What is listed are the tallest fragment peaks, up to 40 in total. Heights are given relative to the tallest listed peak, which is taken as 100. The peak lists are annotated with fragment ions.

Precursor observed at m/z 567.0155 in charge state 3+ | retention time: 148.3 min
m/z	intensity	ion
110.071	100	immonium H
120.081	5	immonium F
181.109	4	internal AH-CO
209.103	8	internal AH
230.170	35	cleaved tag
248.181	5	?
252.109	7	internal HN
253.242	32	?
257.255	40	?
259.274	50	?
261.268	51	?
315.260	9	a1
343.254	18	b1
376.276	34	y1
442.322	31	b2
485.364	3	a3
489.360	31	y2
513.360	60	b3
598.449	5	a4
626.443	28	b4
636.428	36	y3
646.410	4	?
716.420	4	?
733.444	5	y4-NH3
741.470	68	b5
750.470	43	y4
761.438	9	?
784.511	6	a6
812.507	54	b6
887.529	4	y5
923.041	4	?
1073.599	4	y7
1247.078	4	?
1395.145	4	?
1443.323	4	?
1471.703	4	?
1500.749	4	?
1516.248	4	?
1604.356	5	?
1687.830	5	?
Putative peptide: [+229.1629]-IVAIN[+0.9840]AHNFLK[+229.1629], very strong
Modifications: a TMT 6/10/11-plex tag on the N-terminus, deamidation on N5 and a TMT 6/10/11-plex tag on K11
Elemental formula: C74[13C]8H133N17[15N]2O19
Theoretical neutral mass: 1698.0234 Da
Explained intensity: 72%
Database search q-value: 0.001
Organism: Mytilus galloprovincialis
Order not fixed by the main ion series: none

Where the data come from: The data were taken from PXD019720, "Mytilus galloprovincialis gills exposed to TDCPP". The specimen is from Mytilus galloprovincialis. Conditions of this sample: run type: fraction series; material: gills; mixed conditions: control, solvent control (acetone) and TDCPP 10 µg/L at 7 and 28 days; extract: high pH reversed-phase peptide fraction; fraction: fraction 7. Enzyme used for proteolysis: trypsin. Analysis was carried out on LTQ Orbitrap Elite.